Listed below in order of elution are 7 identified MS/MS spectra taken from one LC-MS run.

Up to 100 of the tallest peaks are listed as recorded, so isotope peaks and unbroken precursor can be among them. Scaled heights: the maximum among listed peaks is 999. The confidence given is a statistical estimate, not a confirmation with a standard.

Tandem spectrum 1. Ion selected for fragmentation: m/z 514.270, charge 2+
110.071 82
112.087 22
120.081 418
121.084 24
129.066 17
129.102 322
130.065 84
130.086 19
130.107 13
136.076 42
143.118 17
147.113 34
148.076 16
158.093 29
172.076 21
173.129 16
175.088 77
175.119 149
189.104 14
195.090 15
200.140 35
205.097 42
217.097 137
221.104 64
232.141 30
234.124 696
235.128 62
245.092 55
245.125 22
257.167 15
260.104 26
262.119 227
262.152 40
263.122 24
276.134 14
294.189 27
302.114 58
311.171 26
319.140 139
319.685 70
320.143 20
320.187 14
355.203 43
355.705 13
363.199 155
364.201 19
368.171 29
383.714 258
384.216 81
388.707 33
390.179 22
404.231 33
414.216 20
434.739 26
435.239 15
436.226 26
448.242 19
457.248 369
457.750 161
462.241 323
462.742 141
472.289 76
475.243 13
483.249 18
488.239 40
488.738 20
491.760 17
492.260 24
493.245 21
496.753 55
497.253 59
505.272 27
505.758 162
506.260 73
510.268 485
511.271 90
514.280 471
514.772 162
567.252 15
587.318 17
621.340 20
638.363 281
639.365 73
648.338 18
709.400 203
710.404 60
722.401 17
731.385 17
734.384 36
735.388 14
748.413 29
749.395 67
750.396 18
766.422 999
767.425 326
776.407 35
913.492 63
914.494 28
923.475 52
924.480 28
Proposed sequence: NFGAKFTSR
ID confidence: 99%
Assignments:
766.422 y7+
234.124 a2+
510.268 y4+
120.081 imm F
457.248 y8++
767.425 y7+ isotope
638.363 y5+
383.714 y7++
262.119 b2+
709.400 y6+
505.758 precursor-NH3++
457.750 y8++ isotope
363.199 y3+
175.119 y1+
319.140 b3+
511.271 y4+ isotope
384.216 y7++ isotope
639.365 y5+ isotope
506.260 precursor-NH3++ isotope
319.685 y5++
749.395 y7-NH3+
913.492 y8+
235.128 a2+ isotope
710.404 y6+ isotope
302.114 b3-NH3+
245.092 b2-NH3+
355.203 y6++
205.097 internal FG
262.152 y2+
200.140 internal AK
404.231 internal FGAK
748.413 y7-H2O+
158.093 y1-NH3+
914.494 y8+ isotope
311.171 y5-NH3++
492.260 y4-H2O+
263.122 b2+ isotope
121.084 imm F isotope
390.179 b4+
245.125 y2-NH3+
112.087 imm R-NH3
493.245 y4-NH3+
621.340 y5-NH3+
320.143 b3+ isotope
448.242 y8-H2O++
364.201 y3+ isotope
750.396 y7-NH3+ isotope
129.066 internal GA
320.187 y5++ isotope
276.134 internal FGA
355.705 y6++ isotope

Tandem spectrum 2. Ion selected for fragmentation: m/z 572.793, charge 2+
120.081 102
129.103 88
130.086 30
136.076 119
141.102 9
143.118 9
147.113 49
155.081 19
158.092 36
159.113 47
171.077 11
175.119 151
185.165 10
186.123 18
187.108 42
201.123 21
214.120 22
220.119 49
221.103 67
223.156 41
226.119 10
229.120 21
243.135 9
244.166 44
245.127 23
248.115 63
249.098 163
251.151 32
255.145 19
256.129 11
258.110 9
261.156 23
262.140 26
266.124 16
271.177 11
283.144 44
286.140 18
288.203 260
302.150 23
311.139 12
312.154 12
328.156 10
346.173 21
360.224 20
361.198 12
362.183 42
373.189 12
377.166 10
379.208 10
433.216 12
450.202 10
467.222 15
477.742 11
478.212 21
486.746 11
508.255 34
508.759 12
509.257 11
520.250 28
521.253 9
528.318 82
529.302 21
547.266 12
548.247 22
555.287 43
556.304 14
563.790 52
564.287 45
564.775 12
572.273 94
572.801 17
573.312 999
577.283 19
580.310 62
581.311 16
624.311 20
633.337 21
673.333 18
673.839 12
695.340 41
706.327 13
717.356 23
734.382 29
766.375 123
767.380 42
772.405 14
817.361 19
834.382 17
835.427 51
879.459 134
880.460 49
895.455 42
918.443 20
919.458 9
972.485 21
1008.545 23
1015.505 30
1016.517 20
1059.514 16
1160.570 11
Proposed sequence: QHLADIYER
ID confidence: 99%
Organism: Bombyx mori
Assignments:
249.098 b2-NH3+
175.119 y1+
879.459 y7+
766.375 y6+
136.076 imm Y
248.115 b2-H2O+
580.310 y4+
563.790 precursor-H2O++
880.460 y7+ isotope
564.287 precursor-H2O++ isotope
283.144 b5++
767.380 y6+ isotope
362.183 b3-NH3+
695.340 y5+
158.092 y1-NH3+
548.247 b5-NH3+
266.124 b2+
581.311 y4+ isotope
467.222 y3+
361.198 b3-H2O+
547.266 b5-H2O+
433.216 b4-NH3+
450.202 y3-NH3+
379.208 b3+

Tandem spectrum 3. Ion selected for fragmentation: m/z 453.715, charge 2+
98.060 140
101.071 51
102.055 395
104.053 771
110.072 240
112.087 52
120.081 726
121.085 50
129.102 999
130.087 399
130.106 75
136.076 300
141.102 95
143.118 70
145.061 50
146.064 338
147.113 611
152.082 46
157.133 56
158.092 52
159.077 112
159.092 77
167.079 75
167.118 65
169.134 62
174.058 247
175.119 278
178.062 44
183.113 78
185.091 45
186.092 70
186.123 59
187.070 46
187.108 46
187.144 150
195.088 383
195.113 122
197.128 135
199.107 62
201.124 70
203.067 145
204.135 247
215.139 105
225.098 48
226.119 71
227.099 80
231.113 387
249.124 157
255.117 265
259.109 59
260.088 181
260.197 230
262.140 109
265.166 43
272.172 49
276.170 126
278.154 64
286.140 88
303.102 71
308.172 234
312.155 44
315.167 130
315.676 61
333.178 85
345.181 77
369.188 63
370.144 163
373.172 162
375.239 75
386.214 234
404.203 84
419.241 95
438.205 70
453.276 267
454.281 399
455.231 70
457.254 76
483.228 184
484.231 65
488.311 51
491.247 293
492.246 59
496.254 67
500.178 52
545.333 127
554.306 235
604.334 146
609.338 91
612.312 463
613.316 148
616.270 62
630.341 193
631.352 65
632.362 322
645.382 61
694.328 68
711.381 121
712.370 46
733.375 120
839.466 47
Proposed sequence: (ac)-MELSAEGK
ID confidence: 99%
Organism: Bombyx mori
Assignments:
129.102 y1-H2O+
104.053 imm M
147.113 y1+
130.087 y1-NH3+
102.055 imm E
146.064 a1+
491.247 y5+
204.135 y2+
174.058 b1+
604.334 y6+
315.167 y3-H2O+
733.375 y7+
333.178 y3+
130.106 y1-H2O+ isotope
303.102 b2+
492.246 y5+ isotope
186.123 y2-H2O+
187.108 y2-NH3+

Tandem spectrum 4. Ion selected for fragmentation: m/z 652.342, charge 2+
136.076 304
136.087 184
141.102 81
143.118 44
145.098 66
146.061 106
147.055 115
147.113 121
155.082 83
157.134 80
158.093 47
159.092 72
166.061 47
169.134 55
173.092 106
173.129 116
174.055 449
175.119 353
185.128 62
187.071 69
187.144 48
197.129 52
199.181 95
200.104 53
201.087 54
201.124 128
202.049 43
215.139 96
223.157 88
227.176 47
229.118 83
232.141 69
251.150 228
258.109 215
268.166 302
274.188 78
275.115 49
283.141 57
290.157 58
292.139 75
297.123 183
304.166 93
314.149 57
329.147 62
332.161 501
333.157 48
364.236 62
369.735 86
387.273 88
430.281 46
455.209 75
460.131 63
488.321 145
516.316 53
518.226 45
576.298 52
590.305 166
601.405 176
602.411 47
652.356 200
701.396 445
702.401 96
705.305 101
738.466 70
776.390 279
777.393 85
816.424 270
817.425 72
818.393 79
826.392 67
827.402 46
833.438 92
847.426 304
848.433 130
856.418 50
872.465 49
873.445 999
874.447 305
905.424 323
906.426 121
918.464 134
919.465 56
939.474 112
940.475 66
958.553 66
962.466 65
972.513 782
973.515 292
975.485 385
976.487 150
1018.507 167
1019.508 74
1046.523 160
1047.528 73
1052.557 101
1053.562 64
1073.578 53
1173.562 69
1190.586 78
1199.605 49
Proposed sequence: ATILSIDDNDVK
ID confidence: 90%
Assignments:
905.424 y8+
268.166 b3-H2O+
1018.507 y9+
147.113 y1+
906.426 y8+ isotope
173.092 b2+
705.305 y6+
155.082 b2-H2O+
818.393 y7+
1019.508 y9+ isotope
145.098 a2+

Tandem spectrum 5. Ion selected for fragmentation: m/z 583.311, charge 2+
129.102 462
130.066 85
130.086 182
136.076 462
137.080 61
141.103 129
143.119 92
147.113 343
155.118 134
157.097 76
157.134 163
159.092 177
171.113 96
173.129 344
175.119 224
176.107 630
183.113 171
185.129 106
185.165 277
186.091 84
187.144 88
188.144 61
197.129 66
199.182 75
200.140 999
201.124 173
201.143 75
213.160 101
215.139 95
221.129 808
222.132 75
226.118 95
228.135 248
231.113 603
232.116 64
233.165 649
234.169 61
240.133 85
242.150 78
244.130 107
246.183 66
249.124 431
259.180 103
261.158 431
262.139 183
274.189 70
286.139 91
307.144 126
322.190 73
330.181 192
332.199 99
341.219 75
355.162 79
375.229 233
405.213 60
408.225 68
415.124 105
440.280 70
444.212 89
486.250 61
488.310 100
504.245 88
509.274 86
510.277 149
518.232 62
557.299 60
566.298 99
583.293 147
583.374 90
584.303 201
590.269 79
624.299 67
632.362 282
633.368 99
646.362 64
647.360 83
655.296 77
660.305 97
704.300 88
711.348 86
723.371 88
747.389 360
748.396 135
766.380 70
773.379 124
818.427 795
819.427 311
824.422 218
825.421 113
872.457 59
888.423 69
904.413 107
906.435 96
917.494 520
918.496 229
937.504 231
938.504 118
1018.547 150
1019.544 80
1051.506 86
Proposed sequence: FTVADGSLLDK
ID confidence: 99%
Organism: Bombyx mori
Assignments:
221.129 a2+
818.427 y8+
231.113 b2-H2O+
917.494 y9+
129.102 y1-H2O+
249.124 b2+
747.389 y7+
147.113 y1+
819.427 y8+ isotope
632.362 y6+
375.229 y3+
918.496 y9+ isotope
330.181 b3-H2O+
262.139 y2+
130.086 y1-NH3+
1018.547 y10+
748.396 y7+ isotope
773.379 b8-H2O+
244.130 y2-H2O+
488.310 y4+
633.368 y6+ isotope
660.305 b7-H2O+
286.139 internal VAD
1019.544 y10+ isotope
222.132 a2+ isotope
232.116 b2-H2O+ isotope

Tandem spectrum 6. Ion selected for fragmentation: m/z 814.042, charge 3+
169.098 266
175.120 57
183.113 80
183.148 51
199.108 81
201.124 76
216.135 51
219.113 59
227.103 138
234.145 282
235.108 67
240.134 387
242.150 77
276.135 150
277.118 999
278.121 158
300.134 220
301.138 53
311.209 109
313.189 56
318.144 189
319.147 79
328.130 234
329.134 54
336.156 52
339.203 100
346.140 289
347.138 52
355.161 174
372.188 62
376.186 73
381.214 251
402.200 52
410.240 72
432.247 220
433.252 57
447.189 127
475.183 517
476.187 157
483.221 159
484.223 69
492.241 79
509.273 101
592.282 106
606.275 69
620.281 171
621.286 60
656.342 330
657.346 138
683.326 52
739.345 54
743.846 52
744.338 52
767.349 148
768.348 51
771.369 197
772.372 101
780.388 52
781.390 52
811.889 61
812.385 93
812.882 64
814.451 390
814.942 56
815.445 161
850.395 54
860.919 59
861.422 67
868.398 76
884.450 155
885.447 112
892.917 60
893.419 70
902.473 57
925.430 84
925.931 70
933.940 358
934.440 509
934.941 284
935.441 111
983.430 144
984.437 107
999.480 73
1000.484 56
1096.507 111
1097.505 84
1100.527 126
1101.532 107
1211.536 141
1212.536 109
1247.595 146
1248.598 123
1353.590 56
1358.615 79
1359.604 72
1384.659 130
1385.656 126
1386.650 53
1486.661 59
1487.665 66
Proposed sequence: (pyro)-QSFEVPEQQHFTDLDFQFSK
ID confidence: 99%
Organism: Bombyx mori
Assignments:
475.183 b4+
934.440 y15++ isotope
933.940 y15++
656.342 y5+
346.140 b3+
934.941 y15++ 2nd isotope
234.145 y2+
381.214 y3+
328.130 b3-H2O+
771.369 y6+
318.144 a3+
355.161 internal PEQ
620.281 internal PEQQH
483.221 internal PEQQ
476.187 b4+ isotope
884.450 y7+
767.349 internal PEQQHF
1247.595 y10+
657.346 y5+ isotope
1384.659 y11+
447.189 a4+
1385.656 y11+ isotope
1100.527 y9+
1248.598 y10+ isotope
885.447 y7+ isotope
935.441 y15++ 3rd isotope
1101.532 y9+ isotope
509.273 y4+
772.372 y6+ isotope
812.385 y13-NH3++
925.430 y15-NH3++
492.241 y4-NH3+
319.147 a3+ isotope
999.480 y8+
376.186 internal FEV
925.931 y15-NH3++ isotope
484.223 internal PEQQ isotope
812.882 y13-NH3++ isotope
811.889 y13-H2O++
621.286 internal PEQQH isotope
1000.484 y8+ isotope
329.134 b3-H2O+ isotope
1386.650 y11+ 2nd isotope
216.135 y2-H2O+
768.348 internal PEQQHF isotope

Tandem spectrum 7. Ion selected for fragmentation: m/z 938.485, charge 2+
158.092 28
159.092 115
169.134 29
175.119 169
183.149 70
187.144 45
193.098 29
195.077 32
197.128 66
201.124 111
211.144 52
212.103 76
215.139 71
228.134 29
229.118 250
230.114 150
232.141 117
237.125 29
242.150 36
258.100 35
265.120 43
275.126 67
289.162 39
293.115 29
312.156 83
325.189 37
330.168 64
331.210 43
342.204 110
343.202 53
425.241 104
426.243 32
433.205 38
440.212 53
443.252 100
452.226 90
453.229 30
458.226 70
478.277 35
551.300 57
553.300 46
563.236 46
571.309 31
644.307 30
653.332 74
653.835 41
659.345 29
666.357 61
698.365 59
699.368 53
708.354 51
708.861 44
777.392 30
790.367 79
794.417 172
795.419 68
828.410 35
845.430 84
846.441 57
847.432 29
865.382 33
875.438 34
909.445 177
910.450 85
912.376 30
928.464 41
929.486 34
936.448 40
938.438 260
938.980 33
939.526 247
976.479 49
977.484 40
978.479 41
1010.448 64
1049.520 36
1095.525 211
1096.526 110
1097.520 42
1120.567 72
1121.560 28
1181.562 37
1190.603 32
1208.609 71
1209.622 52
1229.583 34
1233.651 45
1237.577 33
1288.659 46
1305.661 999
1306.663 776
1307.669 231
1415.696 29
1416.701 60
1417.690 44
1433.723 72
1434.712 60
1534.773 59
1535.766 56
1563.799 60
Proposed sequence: IDITQPLWDQSTFVGR
ID confidence: 99%
Organism: Bombyx mori
Assignments:
1305.661 y11+
1306.663 y11+ isotope
229.118 b2+
1307.669 y11+ 2nd isotope
1095.525 y9+
909.445 y8+
794.417 y7+
175.119 y1+
230.114 internal TQ
232.141 y2+
159.092 imm W
201.124 a2+
342.204 b3+
1096.526 y9+ isotope
425.241 b4-H2O+
443.252 b4+
910.450 y8+ isotope
312.156 internal DIT-H2O
212.103 internal TQ-H2O
653.332 y11++
1433.723 y12+
1208.609 y10+
215.139 internal IT
183.149 internal PL-CO
458.226 internal DITQ
795.419 y7+ isotope
197.128 internal IT-H2O
330.168 internal DIT
666.357 y6+
1416.701 y12-NH3+
1534.773 y13+
1535.766 y13+ isotope
211.144 internal PL
1209.622 y10+ isotope
708.354 y12-H2O++
553.300 b5-H2O+
187.144 internal IT-CO
708.861 y12-H2O++ isotope
331.210 y3+
1097.520 y9+ 2nd isotope
653.835 y11++ isotope
478.277 y4+
929.486 precursor-H2O++
426.243 b4-H2O+ isotope
1190.603 y10-H2O+
571.309 b5+
777.392 y7-NH3+
1415.696 y12-H2O+
158.092 y1-NH3+

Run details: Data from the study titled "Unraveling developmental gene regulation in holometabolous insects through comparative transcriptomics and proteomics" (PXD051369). Organism(s): Bombyx mori. Recorded for this sample: material: whole animal; time: egg, freshly laid (white); stage: egg. The enzyme used for digestion was trypsin. Which instrument and fragmentation? Orbitrap Exploris 480 and HCD.